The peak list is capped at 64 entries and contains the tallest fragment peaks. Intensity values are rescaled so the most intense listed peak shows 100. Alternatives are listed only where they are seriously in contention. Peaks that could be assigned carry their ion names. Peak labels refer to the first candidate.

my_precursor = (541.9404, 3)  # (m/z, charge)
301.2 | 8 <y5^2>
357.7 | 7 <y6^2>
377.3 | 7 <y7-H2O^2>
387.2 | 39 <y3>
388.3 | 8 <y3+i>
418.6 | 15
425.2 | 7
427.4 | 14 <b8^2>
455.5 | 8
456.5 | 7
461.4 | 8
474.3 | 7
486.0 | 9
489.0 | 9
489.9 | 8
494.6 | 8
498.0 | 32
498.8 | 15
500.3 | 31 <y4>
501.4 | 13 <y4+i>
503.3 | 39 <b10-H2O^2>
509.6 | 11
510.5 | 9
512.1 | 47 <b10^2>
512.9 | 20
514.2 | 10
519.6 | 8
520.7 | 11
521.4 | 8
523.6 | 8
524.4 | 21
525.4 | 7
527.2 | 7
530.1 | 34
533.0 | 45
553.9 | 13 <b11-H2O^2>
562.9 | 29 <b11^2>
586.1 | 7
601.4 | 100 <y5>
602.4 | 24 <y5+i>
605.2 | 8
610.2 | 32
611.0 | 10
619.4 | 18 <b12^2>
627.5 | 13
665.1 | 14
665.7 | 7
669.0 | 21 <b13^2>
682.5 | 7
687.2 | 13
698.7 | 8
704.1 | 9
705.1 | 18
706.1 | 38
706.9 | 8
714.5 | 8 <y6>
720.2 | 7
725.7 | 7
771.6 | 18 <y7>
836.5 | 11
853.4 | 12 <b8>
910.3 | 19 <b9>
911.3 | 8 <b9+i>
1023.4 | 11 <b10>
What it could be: {"GDNHDQDAGITIVLR": "99%"}
Mods: none
Elemental formula: C67H110N22O25
Calculated monoisotopic mass: 1622.8012 Da
Error: -1.2 ppm
Bond coverage: 6 of 14
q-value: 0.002
Stretches of unproven order: G1-A8, L14-R15

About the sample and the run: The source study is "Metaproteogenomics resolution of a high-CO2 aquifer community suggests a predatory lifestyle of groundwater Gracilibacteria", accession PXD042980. Experimental condition: organism: groundwater microbial community; material: filtered groundwater biomass; setting: high-CO2 cold-water geyser groundwater; extract: SDS protein extract, in-gel tryptic digest. The digest was prepared with trypsin. The fragmentation method was CID, and the measurements were made on LTQ Orbitrap Elite. Fragment tolerance: 0.5 m/z.